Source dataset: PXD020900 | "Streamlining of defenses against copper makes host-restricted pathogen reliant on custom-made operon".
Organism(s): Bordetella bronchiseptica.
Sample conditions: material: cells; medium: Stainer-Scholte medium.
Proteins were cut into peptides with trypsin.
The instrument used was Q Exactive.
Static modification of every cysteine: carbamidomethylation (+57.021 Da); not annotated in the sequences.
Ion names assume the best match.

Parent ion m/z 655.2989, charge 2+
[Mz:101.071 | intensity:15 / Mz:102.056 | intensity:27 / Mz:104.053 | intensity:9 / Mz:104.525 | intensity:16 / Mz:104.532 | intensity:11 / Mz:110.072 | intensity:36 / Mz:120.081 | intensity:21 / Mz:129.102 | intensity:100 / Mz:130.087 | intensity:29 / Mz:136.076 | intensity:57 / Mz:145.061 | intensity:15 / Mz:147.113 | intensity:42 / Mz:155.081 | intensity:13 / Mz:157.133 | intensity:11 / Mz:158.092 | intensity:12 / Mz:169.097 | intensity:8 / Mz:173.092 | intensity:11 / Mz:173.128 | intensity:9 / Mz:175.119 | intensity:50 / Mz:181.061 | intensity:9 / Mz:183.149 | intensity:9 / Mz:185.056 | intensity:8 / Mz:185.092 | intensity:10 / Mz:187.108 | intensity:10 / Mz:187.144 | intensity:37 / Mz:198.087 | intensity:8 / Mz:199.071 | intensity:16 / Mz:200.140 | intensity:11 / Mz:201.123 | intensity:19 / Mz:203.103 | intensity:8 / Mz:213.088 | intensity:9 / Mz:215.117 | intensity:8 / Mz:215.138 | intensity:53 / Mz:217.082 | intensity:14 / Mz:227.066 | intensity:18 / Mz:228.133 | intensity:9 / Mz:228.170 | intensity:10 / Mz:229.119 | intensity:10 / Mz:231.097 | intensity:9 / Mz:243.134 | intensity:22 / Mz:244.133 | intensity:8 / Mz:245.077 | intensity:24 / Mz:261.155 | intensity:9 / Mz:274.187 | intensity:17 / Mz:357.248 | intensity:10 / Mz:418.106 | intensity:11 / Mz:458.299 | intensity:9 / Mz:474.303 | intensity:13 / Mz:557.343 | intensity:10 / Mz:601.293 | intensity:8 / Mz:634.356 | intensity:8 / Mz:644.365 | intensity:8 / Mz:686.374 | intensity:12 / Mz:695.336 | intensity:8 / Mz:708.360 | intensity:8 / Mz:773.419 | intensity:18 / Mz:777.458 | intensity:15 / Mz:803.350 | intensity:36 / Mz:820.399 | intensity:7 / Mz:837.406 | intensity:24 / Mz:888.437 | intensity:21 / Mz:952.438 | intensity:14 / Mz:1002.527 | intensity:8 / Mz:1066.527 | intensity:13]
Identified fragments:
102.056 → a1+
104.053 → imm M
158.092 → y1-NH3+
175.119 → y1+
217.082 → a2+
227.066 → b2-H2O+
245.077 → b2+
274.187 → y2+
474.303 → y4+
557.343 → y5-CH4SO+
773.419 → y7-CH4SO+
837.406 → y7+
888.437 → y8-CH4SO+
952.438 → y8+
Proposed peptide: EDLDSEM[Oxidation]TVVR (prob. 99%)
PTMs: oxidation on M7 | Elemental formula: C52H88N14O23S | Precursor mass error: -2.7 ppm | Share of listed intensity explained: 24% | Cleavages seen: 6 of 10 | Source protein: Peptidase, M16 family (L490_3720, A0ABR4RMK5) | Position in protein: 153-163 | Precursor neutral mass: 1308.583 Da | Stretches of unproven order: E1-D2, S5-M7, T8-V9